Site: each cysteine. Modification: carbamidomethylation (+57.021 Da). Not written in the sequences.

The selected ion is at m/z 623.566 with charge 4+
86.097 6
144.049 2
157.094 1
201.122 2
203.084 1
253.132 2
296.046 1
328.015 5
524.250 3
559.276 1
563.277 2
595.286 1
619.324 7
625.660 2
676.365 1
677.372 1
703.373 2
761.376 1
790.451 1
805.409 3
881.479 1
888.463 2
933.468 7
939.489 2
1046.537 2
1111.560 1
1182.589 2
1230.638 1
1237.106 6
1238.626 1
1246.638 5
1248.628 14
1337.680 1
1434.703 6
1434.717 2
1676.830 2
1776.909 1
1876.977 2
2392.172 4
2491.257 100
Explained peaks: 86.097 immonium L/I, 157.094 b2, 253.132 y2, 524.250 y5, 595.286 y6, 619.324 precursor-NH3++++, 888.463 y16++, 1111.560 b21-NH3++, 1337.680 y12, 1434.717 y13, 1676.830 y15, 1876.977 y17, 2392.172 y22, 2491.257 precursor
Rank 1: VGTEDITVEIPKYSLNHAAEAPH
Probability: 45%
Runners-up: VGTEDLTVEIPKYSLNHAAEAPH, 45%
The sequence fits with Ile and with Leu.

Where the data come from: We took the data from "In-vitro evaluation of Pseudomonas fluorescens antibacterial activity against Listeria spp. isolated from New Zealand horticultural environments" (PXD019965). The sample was taken from Pseudomonas fluorescens. Cultures grown 24 h in BHI broth, pelleted; whole-cell lysates urea-denatured, cysteines alkylated with iodoacetamide, trypsin digested; nanoLC-MS/MS on TripleTOF 6600 with information-dependent acquisition, ProteinPilot search against UniProt P. fluorescens. Protease used: trypsin. Mass spectrometer used: TripleTOF 6600.